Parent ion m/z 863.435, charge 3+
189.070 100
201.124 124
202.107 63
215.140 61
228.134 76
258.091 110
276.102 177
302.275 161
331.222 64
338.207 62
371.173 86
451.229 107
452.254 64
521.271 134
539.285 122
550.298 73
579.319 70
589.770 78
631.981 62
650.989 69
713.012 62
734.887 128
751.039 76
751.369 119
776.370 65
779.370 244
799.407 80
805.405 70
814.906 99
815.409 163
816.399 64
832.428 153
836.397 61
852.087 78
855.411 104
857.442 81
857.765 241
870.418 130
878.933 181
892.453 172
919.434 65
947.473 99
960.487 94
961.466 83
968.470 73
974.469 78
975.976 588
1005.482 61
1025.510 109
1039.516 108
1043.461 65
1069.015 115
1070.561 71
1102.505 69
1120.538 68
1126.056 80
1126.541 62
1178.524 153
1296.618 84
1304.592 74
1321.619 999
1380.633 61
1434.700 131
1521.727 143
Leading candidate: [-17.0265]-QLLNSVGHQC[+57.0215]PVDELVEQVERR
Match probability: 0.90
PTMs: cyclisation to pyroglutamate on the N-terminus and carbamidomethylation on C10 | Theoretical neutral mass: 2587.2813 Da | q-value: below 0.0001 | From protein: Clathrin heavy chain (CHC, D7FWD1) | Protein's organism: Ectocarpus siliculosus | Measured neutral mass: 2587.283 Da
Annotation: 331.222 y2, 338.207 b3, 452.254 b4, 521.271 b5-H2O, 539.285 b5, 579.319 y9++, 734.887 y12++, 751.039 y19+++, 751.369 y19+++ isotope, 799.407 y6-NH3, 814.906 y13++, 815.409 b8-NH3, 832.428 b8, 857.442 precursor-H2O+++, 857.765 precursor-NH3+++, 870.418 y14-NH3++, 878.933 y14++, 947.473 y15++, 960.487 b9, 975.976 y16++, 1025.510 y17++, 1069.015 y18++, 1102.505 b10-H2O, 1120.538 b10, 1126.056 y19++

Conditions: Organism: Ectocarpus siliculosus. Sample conditions: strain: Ec32; material: histones from isolated nuclei; extract: acid-extracted histones, SDS-PAGE gel band, protease digest. Digestion protease: trypsin. How were the spectra acquired? On Q Exactive HF-X, using HCD.